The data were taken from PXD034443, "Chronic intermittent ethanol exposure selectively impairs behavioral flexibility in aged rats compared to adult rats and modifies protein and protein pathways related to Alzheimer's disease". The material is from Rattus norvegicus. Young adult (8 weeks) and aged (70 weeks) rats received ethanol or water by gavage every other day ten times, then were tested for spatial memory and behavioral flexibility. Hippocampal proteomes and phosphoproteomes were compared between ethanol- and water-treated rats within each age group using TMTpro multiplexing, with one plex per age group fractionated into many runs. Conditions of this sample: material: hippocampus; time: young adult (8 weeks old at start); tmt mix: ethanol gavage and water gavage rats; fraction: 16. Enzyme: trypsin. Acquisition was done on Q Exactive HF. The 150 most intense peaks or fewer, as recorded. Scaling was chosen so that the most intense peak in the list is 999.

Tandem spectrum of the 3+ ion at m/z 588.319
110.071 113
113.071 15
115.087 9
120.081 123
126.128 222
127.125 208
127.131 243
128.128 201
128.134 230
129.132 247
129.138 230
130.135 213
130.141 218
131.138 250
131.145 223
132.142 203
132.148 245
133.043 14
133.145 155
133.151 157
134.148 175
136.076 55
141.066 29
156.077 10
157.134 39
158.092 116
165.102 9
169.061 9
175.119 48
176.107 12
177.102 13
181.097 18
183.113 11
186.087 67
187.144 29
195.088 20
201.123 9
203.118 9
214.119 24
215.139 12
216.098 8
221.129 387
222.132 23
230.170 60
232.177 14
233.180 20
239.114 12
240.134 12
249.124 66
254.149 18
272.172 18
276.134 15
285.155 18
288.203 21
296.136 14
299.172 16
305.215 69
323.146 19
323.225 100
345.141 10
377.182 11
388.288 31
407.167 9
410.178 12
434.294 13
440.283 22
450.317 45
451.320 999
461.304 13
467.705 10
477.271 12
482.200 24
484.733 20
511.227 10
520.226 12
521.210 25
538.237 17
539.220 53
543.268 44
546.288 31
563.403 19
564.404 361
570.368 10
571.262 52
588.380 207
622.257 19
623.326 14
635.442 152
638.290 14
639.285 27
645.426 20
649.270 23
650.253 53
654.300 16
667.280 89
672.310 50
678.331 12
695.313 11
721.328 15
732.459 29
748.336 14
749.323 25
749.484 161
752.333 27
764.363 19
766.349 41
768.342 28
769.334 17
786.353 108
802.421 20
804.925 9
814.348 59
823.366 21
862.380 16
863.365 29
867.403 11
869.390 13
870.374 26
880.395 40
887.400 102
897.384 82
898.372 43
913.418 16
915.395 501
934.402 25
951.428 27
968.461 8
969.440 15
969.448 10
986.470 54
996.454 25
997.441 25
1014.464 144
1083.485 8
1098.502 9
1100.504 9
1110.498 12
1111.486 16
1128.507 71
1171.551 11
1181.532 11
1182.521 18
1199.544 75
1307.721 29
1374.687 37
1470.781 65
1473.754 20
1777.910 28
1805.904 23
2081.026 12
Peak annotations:
y1+ +K(tmtpro)	451.320
y2+ +I	564.404
y3+ +A	635.442
y4+ +N	749.484
b2+ +TF	249.124
b3+ +Q	377.182
b5+ +GH	571.262
b6+ +T	672.310
b7+ +N	786.353
b8+ +E	915.395
b9+ +V	1014.464
b10+ +N	1128.507
b11+ +A	1199.544
y1-NH3+	434.294
y4-NH3+	732.459
b6-H2O+	654.300
b7-H2O+	768.342
b7-NH3+	769.334
b8-H2O+	897.384
b8-NH3+	898.372
b9-H2O+	996.454
b9-NH3+	997.441
b10-H2O+	1110.498
b10-NH3+	1111.486
b11-H2O+	1181.532
b11-NH3+	1182.521
a2+	221.129
a5+	543.268
a8+	887.400
a9+	986.470
a11+	1171.551
internal-QG-CO	158.092
internal-QG	186.087
internal-GH	195.088
internal-VN	214.119
internal-TN	216.098
internal-HT	239.114
internal-FQ	276.134
internal-VNA	285.155
internal-GHT	296.136
internal-NAI	299.172
internal-QGH	323.146
internal-TNE	345.141
internal-GHTN	410.178
internal-HTNE	482.200
imm. H	110.071
imm. F	120.081
tag ion	305.215
reporter	126.128
reporter	127.125
reporter	127.131
reporter	128.128
reporter	128.134
reporter	129.132
reporter	129.138
reporter	130.135
reporter	130.141
reporter	131.138
reporter	131.145
reporter	132.142
reporter	132.148
reporter	133.145
reporter	133.151
reporter	134.148
a2+ isotope	222.132
Proposed sequence: TFQGHTNEVNAIK(tmtpro)
Confidence in the match: very high, 99%
Formula: C71[13C]7H124N20[15N]2O24
Calculated monoisotopic mass: 1761.9334 Da
Explained intensity: 78%
Cleavages seen: 10 of 12
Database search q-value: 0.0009
Stretches of unproven order: T1-F2, G4-H5